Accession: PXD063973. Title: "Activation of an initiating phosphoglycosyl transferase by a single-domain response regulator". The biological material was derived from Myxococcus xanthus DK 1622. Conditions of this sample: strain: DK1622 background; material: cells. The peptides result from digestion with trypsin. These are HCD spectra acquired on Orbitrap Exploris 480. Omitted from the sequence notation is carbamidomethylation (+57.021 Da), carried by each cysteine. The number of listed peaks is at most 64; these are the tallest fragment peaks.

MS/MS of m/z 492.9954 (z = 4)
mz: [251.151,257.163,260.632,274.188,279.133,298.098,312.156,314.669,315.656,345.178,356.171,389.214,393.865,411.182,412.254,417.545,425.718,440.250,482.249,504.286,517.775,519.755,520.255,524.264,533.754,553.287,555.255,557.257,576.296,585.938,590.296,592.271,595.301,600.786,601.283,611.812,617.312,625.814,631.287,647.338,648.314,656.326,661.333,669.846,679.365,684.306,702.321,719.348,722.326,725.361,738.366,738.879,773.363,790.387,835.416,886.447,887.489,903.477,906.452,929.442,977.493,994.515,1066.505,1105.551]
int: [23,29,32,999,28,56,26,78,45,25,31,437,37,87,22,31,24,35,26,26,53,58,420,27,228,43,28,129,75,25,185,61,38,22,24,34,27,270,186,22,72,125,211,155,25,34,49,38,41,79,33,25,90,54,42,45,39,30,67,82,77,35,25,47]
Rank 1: SEKPDVLCHLAAQMDVR, probability 99%
Formula: C82H137N25O27S2; Monoisotopic mass: 1967.9557 Da; Share of listed intensity explained: 79%; Backbone bonds with an ion: 12 of 16; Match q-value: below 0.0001; Protein match: UDP-glucose 4-epimerase (galE, Q1D6M2); Position in protein: 63-79; Precursor neutral mass: 1967.952 Da; Order not shown by the fragments: S1-K3, P4-D5, V16-R17
Peak assignments: [(251.151, "internal HL"), (257.163, "y2-NH3"), (260.632, "y4++"), (274.188, "y2"), (279.133, "b5++"), (298.098, "internal CH"), (312.156, "internal PDV"), (315.656, "y5-H2O++"), (345.178, "b3"), (356.171, "b9+++"), (389.214, "y3"), (393.865, "b10+++"), (411.182, "internal LCH"), (417.545, "b11+++"), (440.250, "internal KPDV"), (520.255, "y4"), (524.264, "internal LCHL"), (533.754, "b9++"), (557.257, "b5"), (590.296, "b10++"), (592.271, "y10-NH3++"), (600.786, "y10++"), (601.283, "y10++ 13C"), (625.814, "b11++"), (631.287, "y5-NH3"), (648.314, "y5"), (656.326, "b6"), (661.333, "b12++"), (702.321, "y6-NH3"), (719.348, "y6"), (722.326, "internal PDVLCH"), (725.361, "b13++"), (773.363, "y7-NH3"), (790.387, "y7"), (886.447, "y8-NH3"), (903.477, "y8"), (929.442, "b8"), (1066.505, "b9")]